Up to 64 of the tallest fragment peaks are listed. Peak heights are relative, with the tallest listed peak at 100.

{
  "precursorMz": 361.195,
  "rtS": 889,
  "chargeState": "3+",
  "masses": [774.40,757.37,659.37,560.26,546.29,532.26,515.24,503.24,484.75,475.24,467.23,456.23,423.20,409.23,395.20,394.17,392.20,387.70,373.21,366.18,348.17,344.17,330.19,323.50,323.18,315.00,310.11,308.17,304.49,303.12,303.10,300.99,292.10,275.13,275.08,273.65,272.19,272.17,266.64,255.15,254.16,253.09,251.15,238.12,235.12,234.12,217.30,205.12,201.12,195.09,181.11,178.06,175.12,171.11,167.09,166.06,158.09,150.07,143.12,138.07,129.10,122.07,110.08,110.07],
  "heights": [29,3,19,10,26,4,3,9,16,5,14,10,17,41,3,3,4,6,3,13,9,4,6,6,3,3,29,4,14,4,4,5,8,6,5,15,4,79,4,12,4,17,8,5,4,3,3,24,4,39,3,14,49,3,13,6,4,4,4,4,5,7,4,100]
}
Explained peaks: 110.07 is H immonium, 143.12 is a2, 158.09 is y1-NH3, 171.11 is b2, 175.12 is y1, 273.65 is y5(2+), 304.49 is y8(3+), 308.17 is b3, 323.50 is y9(3+), 387.70 is y7(2+), 456.23 is y8(2+), 484.75 is y9(2+), 546.29 is y5, 757.37 is y7-NH3, 774.40 is y7
Possible identities:
- LGHLDLSGNR (65%)
Neutral mass: 1080.563 Da

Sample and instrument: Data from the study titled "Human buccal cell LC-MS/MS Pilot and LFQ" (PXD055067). Species: Homo sapiens. Conditions of this sample: material: buccal epithelial cells; clinical group: schizophrenia. Enzymatic digestion was performed using trypsin. Spectra were acquired by HCD fragmentation; the instrument was Q Exactive HF-X.